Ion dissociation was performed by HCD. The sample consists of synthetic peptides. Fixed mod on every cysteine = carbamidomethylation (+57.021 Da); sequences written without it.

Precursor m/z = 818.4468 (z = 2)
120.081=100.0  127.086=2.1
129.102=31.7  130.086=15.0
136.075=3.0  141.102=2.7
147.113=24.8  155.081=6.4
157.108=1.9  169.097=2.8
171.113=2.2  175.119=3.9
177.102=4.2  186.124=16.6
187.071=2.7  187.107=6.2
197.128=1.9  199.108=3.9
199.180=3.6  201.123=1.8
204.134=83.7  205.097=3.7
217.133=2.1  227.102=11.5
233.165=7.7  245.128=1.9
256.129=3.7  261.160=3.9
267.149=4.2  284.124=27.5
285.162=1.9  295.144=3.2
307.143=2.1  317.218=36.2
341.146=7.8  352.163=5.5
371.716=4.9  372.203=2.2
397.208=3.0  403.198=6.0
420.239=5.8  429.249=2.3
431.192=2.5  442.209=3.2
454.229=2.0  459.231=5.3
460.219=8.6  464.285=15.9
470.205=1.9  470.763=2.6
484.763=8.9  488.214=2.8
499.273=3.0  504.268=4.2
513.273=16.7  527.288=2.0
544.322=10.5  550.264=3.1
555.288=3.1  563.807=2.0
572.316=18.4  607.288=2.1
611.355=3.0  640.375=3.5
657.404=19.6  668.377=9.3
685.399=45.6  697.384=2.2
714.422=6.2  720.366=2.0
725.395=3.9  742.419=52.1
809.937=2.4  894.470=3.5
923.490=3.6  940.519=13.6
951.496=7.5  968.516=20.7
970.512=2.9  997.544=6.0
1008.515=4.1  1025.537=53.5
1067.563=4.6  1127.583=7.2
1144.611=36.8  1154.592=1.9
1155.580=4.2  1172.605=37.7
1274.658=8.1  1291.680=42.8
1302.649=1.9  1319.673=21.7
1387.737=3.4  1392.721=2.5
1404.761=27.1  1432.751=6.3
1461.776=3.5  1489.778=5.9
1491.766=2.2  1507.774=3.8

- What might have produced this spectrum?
  RGASSLLGPEGFFLGK 0.99

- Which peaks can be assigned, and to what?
  120.081 -> imm F | 127.086 -> int. GP-CO | 129.102 -> y1-H2O+ | 130.086 -> y1-NH3+ | 147.113 -> y1+ | 155.081 -> int. GP | 171.113 -> int. LG | 177.102 -> int. GF-CO | 186.124 -> y2-H2O+ | 187.071 -> int. EG | 187.107 -> y2-NH3+ | 199.108 -> int. PE-CO | 201.123 -> int. SL | 204.134 -> y2+ | 205.097 -> int. GF | 227.102 -> int. PE | 233.165 -> int. FL-CO | 261.160 -> int. FL | 267.149 -> int. FF-CO | 284.124 -> int. GPE | 295.144 -> int. FF | 317.218 -> y3+ | 341.146 -> int. GPEG | 352.163 -> int. GFF | 371.716 -> b8++ | 372.203 -> b4+ | 397.208 -> int. LGPE | 420.239 -> b9++ | 431.192 -> int. PEGF | 442.209 -> b5-NH3+ | 459.231 -> b5+ | 464.285 -> y4+ | 484.763 -> b10++ | 504.268 -> b11-H2O++ | 513.273 -> b11++ | 544.322 -> a6+ | 555.288 -> b6-NH3+ | 572.316 -> b6+ | 611.355 -> y5+ | 657.404 -> a7+ | 668.377 -> y6+ | 685.399 -> b7+ | 714.422 -> a8+ | 725.395 -> b8-NH3+ | 742.419 -> b8+ | 809.937 -> parent-NH3++ | 894.470 -> y8+ | 940.519 -> a10+ | 951.496 -> y9+ | 968.516 -> b10+ | 997.544 -> a11+ | 1008.515 -> b11-NH3+ | 1025.537 -> b11+ | 1144.611 -> a12+ | 1154.592 -> b12-H2O+ | 1155.580 -> b12-NH3+ | 1172.605 -> b12+ | 1291.680 -> a13+ | 1302.649 -> b13-NH3+ | 1319.673 -> b13+ | 1404.761 -> y14-H2O+ | 1432.751 -> b14+ | 1461.776 -> y15-H2O+ | 1489.778 -> b15+

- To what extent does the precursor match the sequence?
  theoretical_mz=818.4463; error=+0.6 ppm.